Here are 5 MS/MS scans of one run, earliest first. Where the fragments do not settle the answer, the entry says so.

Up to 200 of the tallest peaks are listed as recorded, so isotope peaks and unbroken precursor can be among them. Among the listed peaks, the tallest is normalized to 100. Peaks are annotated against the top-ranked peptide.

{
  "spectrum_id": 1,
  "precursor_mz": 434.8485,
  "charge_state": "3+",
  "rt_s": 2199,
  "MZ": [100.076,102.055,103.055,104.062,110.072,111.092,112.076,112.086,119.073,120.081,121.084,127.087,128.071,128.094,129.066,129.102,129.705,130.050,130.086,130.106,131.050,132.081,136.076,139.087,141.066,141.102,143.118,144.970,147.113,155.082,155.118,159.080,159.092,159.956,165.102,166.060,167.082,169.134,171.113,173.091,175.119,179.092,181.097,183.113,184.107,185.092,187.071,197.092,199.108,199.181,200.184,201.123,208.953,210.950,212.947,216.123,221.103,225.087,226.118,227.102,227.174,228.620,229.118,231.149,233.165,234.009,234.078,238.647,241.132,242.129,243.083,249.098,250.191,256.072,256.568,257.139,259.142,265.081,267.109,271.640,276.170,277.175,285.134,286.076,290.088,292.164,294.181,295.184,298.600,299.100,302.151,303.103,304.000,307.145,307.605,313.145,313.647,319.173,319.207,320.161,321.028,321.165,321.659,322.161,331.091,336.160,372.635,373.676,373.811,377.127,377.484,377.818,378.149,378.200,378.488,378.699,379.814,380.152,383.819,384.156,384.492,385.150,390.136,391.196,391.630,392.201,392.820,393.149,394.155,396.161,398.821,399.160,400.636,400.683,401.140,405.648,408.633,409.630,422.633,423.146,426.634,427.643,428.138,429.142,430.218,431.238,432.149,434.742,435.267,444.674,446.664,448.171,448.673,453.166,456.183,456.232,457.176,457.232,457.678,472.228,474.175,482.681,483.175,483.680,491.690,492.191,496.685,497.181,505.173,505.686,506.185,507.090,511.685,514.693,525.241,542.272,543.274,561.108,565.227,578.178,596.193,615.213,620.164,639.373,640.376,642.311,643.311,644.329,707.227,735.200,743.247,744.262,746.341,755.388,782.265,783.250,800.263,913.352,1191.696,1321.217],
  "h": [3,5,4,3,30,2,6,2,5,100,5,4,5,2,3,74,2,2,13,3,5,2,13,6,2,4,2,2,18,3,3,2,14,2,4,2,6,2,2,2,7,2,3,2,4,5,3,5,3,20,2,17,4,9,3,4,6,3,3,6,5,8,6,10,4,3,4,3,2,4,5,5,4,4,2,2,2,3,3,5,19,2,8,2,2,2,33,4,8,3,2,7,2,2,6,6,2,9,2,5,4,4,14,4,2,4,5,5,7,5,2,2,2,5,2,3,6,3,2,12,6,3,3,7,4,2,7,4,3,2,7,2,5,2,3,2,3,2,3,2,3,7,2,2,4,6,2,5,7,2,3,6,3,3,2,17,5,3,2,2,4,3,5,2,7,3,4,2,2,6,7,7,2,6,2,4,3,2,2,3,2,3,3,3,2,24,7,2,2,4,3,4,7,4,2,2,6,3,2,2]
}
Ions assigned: 147.113 [y1], 294.181 [y2], 431.238 [y3], 216.123 [y3^2], 746.341 [y6], 373.676 [y6^2], 430.218 [y7^2], 276.170 [b2], 307.605 [b5^2], 743.247 [b6], 505.173 [b8^2], 129.102 [y1-H2O], 130.086 [y1-NH3], 542.272 [y4-H2O], 271.640 [y4-H2O^2], 336.160 [y5-H2O^2], 259.142 [b2-NH3], 596.193 [b5-H2O], 298.600 [b5-H2O^2], 427.643 [b7-H2O^2], 428.138 [b7-NH3^2], 102.055 [immonium E], 110.072 [immonium H], 120.081 [immonium F], 121.084 [immonium F 13C], 277.175 [b2 13C], 295.184 [y2 13C], 299.100 [b5-H2O^2 13C], 543.274 [y4-H2O 13C]
Sequences that fit: {"FKDLGEEHFK, carrying an iron(III) ion in place of three protons (+52.911 Da) at an undetermined site": 0.90}

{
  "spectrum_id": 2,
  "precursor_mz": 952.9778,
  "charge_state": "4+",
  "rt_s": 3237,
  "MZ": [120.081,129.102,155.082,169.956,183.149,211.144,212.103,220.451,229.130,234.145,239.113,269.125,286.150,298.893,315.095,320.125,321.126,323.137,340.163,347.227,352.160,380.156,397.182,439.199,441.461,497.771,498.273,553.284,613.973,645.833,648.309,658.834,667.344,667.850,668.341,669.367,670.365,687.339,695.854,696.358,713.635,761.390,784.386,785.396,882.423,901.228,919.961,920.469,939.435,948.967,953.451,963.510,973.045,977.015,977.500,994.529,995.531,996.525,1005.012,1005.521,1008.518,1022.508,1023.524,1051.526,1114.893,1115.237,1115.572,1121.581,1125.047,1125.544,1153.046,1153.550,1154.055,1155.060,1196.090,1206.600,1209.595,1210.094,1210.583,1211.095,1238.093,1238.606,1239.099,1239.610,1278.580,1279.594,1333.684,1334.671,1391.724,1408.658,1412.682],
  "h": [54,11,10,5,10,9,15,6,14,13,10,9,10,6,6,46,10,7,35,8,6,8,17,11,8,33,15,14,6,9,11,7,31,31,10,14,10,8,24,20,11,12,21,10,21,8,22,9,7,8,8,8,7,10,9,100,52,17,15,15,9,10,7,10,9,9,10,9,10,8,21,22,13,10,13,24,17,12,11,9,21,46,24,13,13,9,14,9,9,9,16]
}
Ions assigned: 234.145 [y2], 347.227 [y3], 669.367 [y6], 784.386 [y7], 994.529 [y9], 497.771 [y9^2], 1333.684 [y13], 667.344 [y13^2], 695.854 [y14^2], 320.125 [b3], 1412.682 [b12], 1022.508 [b19^2], 1153.046 [b22^2], 1209.595 [b23^2], 1238.093 [b24^2], 129.102 [y1-H2O], 977.500 [y9-NH3], 553.284 [y10-NH3^2], 658.834 [y13-NH3^2], 687.339 [y14-NH3^2], 1334.671 [b27-H2O^2], 155.082 [int(GP)], 183.149 [int(LP-CO)], 211.144 [int(LP)], 212.103 [int(GPG)], 269.125 [int(GPGG)], 286.150 [int(ER)], 340.163 [int(PGGQ)], 648.309 [int(PIDANH)], 120.081 [immonium F], 321.126 [b3 13C], 498.273 [y9^2 13C], 667.850 [y13^2 13C], 670.365 [y6 13C], 696.358 [y14^2 13C], 785.396 [y7 13C], 995.531 [y9 13C], 1153.550 [b22^2 13C], 1154.055 [b22^2 13C2], 1210.094 [b23^2 13C]
Sequences that fit: {"GDFFPPERPQQLPHGLGGIGM[+15.9949]GLGPGGQPIDANHLSK selected as M+1": 0.25, "GDFFPPERPQQ[+0.9840]LPHGLGGIGM[+15.9949]GLGPGGQPIDANHLSK": 0.20, "GDFFPPERPQ[+0.9840]QLPHGLGGIGM[+15.9949]GLGPGGQPIDANHLSK": 0.15}

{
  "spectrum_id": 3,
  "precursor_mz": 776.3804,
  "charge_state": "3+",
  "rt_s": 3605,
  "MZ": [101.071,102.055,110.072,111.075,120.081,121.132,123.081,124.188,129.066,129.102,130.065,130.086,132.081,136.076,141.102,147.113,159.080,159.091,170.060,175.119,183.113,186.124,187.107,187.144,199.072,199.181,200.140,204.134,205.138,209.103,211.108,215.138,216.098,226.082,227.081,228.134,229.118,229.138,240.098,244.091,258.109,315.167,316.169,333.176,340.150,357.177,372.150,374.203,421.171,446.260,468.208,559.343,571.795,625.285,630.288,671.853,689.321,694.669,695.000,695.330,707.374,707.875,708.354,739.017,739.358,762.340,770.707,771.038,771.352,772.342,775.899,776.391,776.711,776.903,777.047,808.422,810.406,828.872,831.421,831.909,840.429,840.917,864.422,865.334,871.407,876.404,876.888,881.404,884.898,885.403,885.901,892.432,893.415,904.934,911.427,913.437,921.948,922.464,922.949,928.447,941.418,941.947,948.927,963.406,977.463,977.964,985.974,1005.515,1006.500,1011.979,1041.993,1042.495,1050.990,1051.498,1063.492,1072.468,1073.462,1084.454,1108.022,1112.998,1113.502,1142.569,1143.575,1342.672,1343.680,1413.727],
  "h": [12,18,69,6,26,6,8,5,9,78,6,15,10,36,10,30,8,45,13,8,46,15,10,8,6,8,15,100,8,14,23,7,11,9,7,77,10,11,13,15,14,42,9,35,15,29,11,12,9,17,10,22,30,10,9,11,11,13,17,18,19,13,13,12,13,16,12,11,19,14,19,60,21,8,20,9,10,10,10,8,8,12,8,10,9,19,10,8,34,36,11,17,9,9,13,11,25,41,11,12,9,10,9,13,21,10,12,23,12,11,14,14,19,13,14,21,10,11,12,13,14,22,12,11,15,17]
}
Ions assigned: 147.113 [y1], 204.134 [y2], 333.176 [y3], 446.260 [y4], 559.343 [y5], 892.432 [y7], 1005.515 [y8], 1142.569 [y9], 571.795 [y9^2], 671.853 [y11^2], 1413.727 [y12], 707.374 [y12^2], 840.429 [y14^2], 921.948 [y15^2], 985.974 [y16^2], 228.134 [b2], 357.177 [b3], 1072.468 [b9], 884.898 [b14^2], 129.102 [y1-H2O], 130.086 [y1-NH3], 186.124 [y2-H2O], 187.107 [y2-NH3], 315.167 [y3-H2O], 831.421 [y14-H2O^2], 831.909 [y14-NH3^2], 913.437 [y15-NH3^2], 977.463 [y16-NH3^2], 1041.993 [y17-NH3^2], 211.108 [b2-NH3], 340.150 [b3-NH3], 468.208 [b4-NH3], 630.288 [b5-H2O], 200.140 [a2], 770.707 [precursor-NH3^3], 209.103 [int(HA)], 216.098 [int(NE-CO)], 226.082 [int(NE-H2O)], 229.118 [int(DL)], 240.098 [int(EQ-H2O)], 244.091 [int(NE)], 258.109 [int(EQ)], 372.150 [int(NEQ)], 421.171 [int(EQY)], 101.071 [immonium Q], 102.055 [immonium E], 110.072 [immonium H], 136.076 [immonium Y], 159.091 [immonium W], 111.075 [immonium H 13C], 205.138 [y2 13C], 229.138 [b2 13C], 316.169 [y3-H2O 13C], 707.875 [y12^2 13C], 771.038 [precursor-NH3^3 13C], 885.403 [b14^2 13C], 885.901 [b14^2 13C2], 977.964 [y16-NH3^2 13C], 1042.495 [y17-NH3^2 13C], 1073.462 [b9 13C], 1143.575 [y9 13C]
Sequences that fit: {"LNEQYEHASIHLW[+31.9898]DLLEGK": 0.85}

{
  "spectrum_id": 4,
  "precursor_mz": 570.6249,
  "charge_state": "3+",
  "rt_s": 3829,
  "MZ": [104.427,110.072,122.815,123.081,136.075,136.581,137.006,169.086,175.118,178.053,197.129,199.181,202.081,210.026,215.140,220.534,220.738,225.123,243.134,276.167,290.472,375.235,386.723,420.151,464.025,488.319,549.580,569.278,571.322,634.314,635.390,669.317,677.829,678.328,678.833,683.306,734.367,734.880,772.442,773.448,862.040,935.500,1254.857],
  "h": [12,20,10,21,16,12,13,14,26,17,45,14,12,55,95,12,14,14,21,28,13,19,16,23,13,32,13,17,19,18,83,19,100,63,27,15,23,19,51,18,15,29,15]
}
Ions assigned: 175.118 [y1], 276.167 [y2], 375.235 [y3], 488.319 [y4], 635.390 [y5], 772.442 [y6], 386.723 [y6^2], 935.500 [y7], 634.314 [y9^2], 677.829 [y10^2], 734.367 [y11^2], 243.134 [b2], 669.317 [y10-NH3^2], 225.123 [b2-H2O], 215.140 [a2], 202.081 [int(SN)], 420.151 [int(SNW[+31.9898])], 110.072 [immonium H], 136.075 [immonium Y], 678.328 [y10^2 13C], 678.833 [y10^2 13C2], 773.448 [y6 13C]
Sequences that fit: {"ELLSNW[+31.9898]YHFLVTR": 0.85}

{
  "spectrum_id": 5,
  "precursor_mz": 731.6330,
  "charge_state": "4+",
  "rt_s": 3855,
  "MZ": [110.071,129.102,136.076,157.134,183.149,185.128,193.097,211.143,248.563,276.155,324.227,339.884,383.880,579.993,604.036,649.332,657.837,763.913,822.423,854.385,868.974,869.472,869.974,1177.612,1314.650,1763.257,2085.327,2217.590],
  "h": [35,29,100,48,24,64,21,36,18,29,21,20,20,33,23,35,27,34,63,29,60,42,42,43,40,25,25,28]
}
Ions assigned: 276.155 [y2], 1177.612 [y9], 1314.650 [y10], 657.837 [y10^2], 763.913 [y12^2], 868.974 [y14^2], 185.128 [b2], 822.423 [b8], 129.102 [y1-H2O], 649.332 [y10-NH3^2], 157.134 [a2], 183.149 [int(PI-CO)], 211.143 [int(PI)], 324.227 [int(PIL)], 110.071 [immonium H], 136.076 [immonium Y], 869.472 [y14^2 13C], 869.974 [y14^2 13C2]
Sequences that fit: {"LAVIHC[+57.0215]AGYSDPILVHTLW[+31.9898]QDIIEK": 0.25}

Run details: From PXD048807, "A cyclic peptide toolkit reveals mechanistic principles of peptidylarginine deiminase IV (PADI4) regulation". The sample analysed here came from Mus musculus. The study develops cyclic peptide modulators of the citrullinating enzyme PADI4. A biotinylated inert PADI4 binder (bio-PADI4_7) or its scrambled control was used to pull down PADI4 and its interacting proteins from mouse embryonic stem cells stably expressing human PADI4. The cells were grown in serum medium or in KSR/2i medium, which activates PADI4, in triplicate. Conditions of this sample: strain: E14 mouse embryonic stem cells; material: cell lysate; genotype: stable expression of human PADI4; extract: cyclic peptide pull-down. Digest: trypsin. Spectra were acquired by HCD fragmentation; the instrument was Q Exactive.